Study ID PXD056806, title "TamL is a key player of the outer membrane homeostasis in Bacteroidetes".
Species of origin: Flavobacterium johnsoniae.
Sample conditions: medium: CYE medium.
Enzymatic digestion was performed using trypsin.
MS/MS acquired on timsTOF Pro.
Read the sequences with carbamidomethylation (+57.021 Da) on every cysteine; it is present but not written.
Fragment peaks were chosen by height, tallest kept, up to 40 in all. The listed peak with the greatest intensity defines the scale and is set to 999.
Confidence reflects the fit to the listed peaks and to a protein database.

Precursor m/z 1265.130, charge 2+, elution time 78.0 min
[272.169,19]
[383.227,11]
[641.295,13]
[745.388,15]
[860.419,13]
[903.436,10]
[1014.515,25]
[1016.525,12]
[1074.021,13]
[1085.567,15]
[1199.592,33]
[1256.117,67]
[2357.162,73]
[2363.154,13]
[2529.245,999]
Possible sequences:
1) ATPIFDGASLDEINALTDEANVPR (prob. 0.90)
Modifications: none
Calculated mass: 2528.2395 Da
Matched intensity: 95%
Backbone bonds with an ion: 7 of 23
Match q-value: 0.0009
From protein: DNA-directed RNA polymerase subunit beta (rpoB, A5FIJ3)
Specificity: one end was not made by the enzyme
Ion assignments:
* 272.169 = y2
* 383.227 = b4
* 860.419 = b9
* 1014.515 = y9
* 1074.021 = y20++
* 1085.567 = y10
* 1199.592 = y11
* 1256.117 = precursor-H2O++
* 2357.162 = y22
* 2529.245 = precursor